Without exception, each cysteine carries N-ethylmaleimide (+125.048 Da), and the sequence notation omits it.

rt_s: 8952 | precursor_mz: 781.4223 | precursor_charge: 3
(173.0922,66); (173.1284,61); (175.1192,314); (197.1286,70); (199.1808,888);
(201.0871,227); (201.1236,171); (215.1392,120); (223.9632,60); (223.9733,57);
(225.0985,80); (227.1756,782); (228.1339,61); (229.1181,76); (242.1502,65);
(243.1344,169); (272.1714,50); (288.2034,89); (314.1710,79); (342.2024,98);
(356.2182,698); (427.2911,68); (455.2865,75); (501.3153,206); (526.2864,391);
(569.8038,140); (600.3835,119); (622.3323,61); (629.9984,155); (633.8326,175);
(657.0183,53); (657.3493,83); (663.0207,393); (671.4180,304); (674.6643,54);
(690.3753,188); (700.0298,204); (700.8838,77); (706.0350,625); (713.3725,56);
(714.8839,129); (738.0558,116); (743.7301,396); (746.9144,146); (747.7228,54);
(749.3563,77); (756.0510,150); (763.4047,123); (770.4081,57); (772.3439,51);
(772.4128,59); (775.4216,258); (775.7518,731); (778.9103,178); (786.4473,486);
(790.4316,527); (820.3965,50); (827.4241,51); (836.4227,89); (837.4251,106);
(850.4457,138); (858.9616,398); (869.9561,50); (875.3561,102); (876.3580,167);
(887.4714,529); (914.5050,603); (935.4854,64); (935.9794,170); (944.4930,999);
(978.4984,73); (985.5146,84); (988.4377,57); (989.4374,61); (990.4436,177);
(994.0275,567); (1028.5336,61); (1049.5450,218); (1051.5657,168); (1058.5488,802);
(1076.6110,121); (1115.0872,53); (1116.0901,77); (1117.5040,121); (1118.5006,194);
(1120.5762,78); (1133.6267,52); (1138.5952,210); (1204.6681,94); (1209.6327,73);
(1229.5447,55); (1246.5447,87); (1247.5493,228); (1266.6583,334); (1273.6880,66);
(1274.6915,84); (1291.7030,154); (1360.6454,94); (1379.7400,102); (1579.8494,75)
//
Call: LLEVNGHSLLGASHQDAVNVLR
Conf.: confident, 99%
Mods: none; Formula: C101H168N32O32; Monoisotopic mass: 2341.2502 Da; Precursor error: -2.2 ppm; Explained intensity: 81%; Bond coverage: 21 of 21; Measured neutral mass: 2341.245 Da
Peak assignments: y(1) at 175.1192, y(2) at 288.2034, y(4) at 501.3153, y(5) at 600.3835, y(6) at 671.4180, y(7) at 786.4473, y(8) at 914.5050, y(9) at 1051.5657, y(9)++ at 526.2864, y(10) at 1138.5952, y(10)++ at 569.8038, y(11) at 1209.6327, y(12) at 1266.6583, y(12)++ at 633.8326, y(13) at 1379.7400, y(13)++ at 690.3753, y(14)++ at 746.9144, y(15) at 1579.8494, y(15)++ at 790.4316, y(16)++ at 858.9616, y(17)++ at 887.4714, y(18)++ at 944.4930, y(19)++ at 994.0275, y(19)+++ at 663.0207, y(20)++ at 1058.5488, y(20)+++ at 706.0350, y(21)++ at 1115.0872, y(21)+++ at 743.7301, b(2) at 227.1756, b(3) at 356.2182, b(4) at 455.2865, b(7) at 763.4047, b(8) at 850.4457, b(10) at 1076.6110, b(11) at 1133.6267, b(12) at 1204.6681, b(13) at 1291.7030, b(14)++ at 714.8839, b(15)++ at 778.9103, b(16)++ at 836.4227, b(19)++ at 978.4984, y(10)-H2O at 1120.5762, y(18)-H2O++ at 935.4854, y(18)-NH3++ at 935.9794, y(19)-NH3++ at 985.5146, y(20)-H2O++ at 1049.5450, b(13)-H2O at 1273.6880, b(16)-H2O++ at 827.4241, a(2) at 199.1808, a(4) at 427.2911, precursor-H2O+++ at 775.4216, precursor-NH3+++ at 775.7518, int SL-CO at 173.1284, int SL at 201.1236, int LE-CO at 215.1392, int HS at 225.0985, int EV at 229.1181, int LGA at 242.1502, int LE at 243.1344, int LEV at 342.2024, b(13)-H2O 13C at 1274.6915

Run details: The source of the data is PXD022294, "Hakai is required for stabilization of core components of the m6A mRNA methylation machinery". Species: Drosophila melanogaster. The proteins had been digested by trypsin. Fragmentation was carried out by HCD, with Q Exactive Plus as the instrument.